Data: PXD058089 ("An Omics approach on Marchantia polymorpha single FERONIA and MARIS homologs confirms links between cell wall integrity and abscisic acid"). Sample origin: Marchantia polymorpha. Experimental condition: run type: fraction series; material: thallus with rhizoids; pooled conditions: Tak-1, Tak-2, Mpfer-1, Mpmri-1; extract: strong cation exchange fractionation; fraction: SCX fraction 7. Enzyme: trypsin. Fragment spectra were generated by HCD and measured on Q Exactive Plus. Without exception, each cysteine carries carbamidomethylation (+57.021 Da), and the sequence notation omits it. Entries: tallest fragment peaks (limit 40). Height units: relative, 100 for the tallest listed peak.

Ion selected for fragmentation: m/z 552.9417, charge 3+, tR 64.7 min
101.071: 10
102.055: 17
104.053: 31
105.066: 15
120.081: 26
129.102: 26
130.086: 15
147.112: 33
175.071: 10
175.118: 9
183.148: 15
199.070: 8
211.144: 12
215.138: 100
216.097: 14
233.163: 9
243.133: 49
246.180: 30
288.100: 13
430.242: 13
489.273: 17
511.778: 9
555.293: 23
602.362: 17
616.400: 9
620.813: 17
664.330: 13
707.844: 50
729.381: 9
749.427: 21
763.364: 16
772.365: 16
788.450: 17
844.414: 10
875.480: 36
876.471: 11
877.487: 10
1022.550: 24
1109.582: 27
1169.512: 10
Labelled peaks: 147.112 y1 +K, 246.180 y2 +V, 616.400 y5 +KLE, 788.450 y7 +GD, 875.480 y8 +S, 1022.550 y9 +F, 511.778 y9^2, 1109.582 y10 +S, 555.293 y10^2, 620.813 y11^2 +M, 664.330 y12^2 +S, 707.844 y13^2 +S, 772.365 y14^2 +E, 243.133 b2 +LE, 1169.512 b11, 129.102 y1-H2O, 130.086 y1-NH3, 763.364 y14-H2O^2, 215.138 a2, 175.071 int. SS, 102.055 imm(E), 104.053 imm(M), 120.081 imm(F)
ID: LESSMSFSGDKLEVK, probability 99%
Modified residues: none; Formula: C71H117N17O26S; Theoretical neutral mass: 1655.8076 Da; Precursor error: -2.6 ppm; Bond coverage: 12 of 14